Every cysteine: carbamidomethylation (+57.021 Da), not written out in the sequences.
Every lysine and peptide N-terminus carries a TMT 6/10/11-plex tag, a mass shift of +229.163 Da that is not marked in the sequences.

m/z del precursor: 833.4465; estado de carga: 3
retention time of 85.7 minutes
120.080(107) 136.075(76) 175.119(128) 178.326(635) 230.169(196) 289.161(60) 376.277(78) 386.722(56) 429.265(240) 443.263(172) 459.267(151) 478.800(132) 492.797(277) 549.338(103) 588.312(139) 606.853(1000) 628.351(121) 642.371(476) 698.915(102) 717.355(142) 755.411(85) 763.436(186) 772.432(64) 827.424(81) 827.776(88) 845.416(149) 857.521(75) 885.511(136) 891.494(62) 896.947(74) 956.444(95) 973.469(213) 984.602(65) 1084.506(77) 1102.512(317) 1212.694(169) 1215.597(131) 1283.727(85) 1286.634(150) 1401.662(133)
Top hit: RTPMGIVLDALEQQEEGINR
Estimated confidence: near certain
Modified residues: only the fixed ones
Formula: C103[13C]4H181N30[15N]O35S
Monoisotopic mass: 2497.3162 Da
Precursor error: +0.6 ppm
Share of listed intensity explained: 76%
Protein's organism: Homo sapiens
Measured neutral mass: 2497.318 Da
Identified fragments:
120.080(107) [unassigned] 136.075(76) [unassigned] 175.119(128) [y1] 178.326(635) [unassigned] 230.169(196) [whole tag] 289.161(60) [y2] 376.277(78) [unassigned] 386.722(56) [b5²⁺] 429.265(240) [unassigned] 443.263(172) [b6²⁺] 459.267(151) [y4] 478.800(132) [unassigned] 492.797(277) [b7²⁺] 549.338(103) [b8²⁺] 588.312(139) [y5] 606.853(1000) [b9²⁺] 628.351(121) [unassigned] 642.371(476) [b10²⁺] 698.915(102) [b11²⁺] 717.355(142) [y6] 755.411(85) [b5-NH3] 763.436(186) [b12²⁺] 772.432(64) [b5] 827.424(81) [unassigned] 827.776(88) [precursor-NH3³⁺] 845.416(149) [y7] 857.521(75) [a6] 885.511(136) [b6] 891.494(62) [b14²⁺] 896.947(74) [unassigned] 956.444(95) [y8-NH3] 973.469(213) [y8] 984.602(65) [unassigned] 1084.506(77) [y9-H2O] 1102.512(317) [y9] 1212.694(169) [b9] 1215.597(131) [y10] 1283.727(85) [b10] 1286.634(150) [y11] 1401.662(133) [y12]

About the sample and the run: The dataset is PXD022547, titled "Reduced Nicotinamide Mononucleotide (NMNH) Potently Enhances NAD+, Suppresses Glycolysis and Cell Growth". The sample analysed here came from Homo sapiens. Sample conditions: material: cultured cells. Proteins were cut into peptides with trypsin. Tandem mass spectra were obtained on Orbitrap Fusion Lumos by means of HCD fragmentation.